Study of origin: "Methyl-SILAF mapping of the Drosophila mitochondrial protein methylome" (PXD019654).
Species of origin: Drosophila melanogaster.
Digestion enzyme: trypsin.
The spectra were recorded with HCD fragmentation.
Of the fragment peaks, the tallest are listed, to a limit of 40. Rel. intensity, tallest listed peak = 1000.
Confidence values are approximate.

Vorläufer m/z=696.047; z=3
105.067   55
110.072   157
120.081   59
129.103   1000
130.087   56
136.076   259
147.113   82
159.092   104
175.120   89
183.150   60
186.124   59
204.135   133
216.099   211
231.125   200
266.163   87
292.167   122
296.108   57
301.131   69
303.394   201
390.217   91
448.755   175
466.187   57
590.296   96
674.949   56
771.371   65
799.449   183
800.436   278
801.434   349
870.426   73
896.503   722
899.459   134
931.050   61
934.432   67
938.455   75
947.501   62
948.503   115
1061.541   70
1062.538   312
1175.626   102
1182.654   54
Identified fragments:
129.103: y1-H2O
896.503: y8
1062.538: b8
136.076: immonium Y
799.449: y7
448.755: y8(2+)
110.072: immonium H
899.459: b7
204.135: y2
159.092: immonium W
390.217: y3
266.163: b2
147.113: y1
186.124: y2-H2O
130.087: y1-NH3
Candidate peptides:
  KHYLEEVYKPPAQLWGK (confidence 0.99)
Modified residues: none
Chemical formula: C100H148N24O25
Calculated mass: 2085.1047 Da
Bond coverage: 8 of 16
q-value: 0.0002
Precursor neutral mass: 2085.119 Da
Another precursor seems to contribute: SQINFPIGGATER, 2+, precursor 695.36. Ions: y1 175.120, b2 216.099, b5 590.296, b7 800.436, y9 947.501, y10 1061.541